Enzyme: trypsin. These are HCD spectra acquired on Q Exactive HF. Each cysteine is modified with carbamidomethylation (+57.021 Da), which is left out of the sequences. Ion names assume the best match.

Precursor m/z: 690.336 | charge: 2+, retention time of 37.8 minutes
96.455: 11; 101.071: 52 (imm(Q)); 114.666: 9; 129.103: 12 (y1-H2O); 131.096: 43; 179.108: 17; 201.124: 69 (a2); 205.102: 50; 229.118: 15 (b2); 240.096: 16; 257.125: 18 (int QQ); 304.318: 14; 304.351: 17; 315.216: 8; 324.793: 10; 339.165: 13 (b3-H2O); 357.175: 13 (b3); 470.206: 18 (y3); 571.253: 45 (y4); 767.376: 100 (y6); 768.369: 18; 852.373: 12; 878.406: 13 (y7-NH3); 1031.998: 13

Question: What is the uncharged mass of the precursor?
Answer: 1378.657 Da, obtained as 2 × (m/z − 1.00728).

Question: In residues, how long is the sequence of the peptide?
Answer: 11 residues long.

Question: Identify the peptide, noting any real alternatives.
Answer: DLQQQPVTCYK [firm]

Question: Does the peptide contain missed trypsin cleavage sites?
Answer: No missed cleavages.

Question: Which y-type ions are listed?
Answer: y3, y4 and y6.

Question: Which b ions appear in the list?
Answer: b2 and b3.

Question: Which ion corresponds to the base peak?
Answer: At m/z 767.376: y6, corresponding to the last 6 residues (PVTCYK), charge 1+.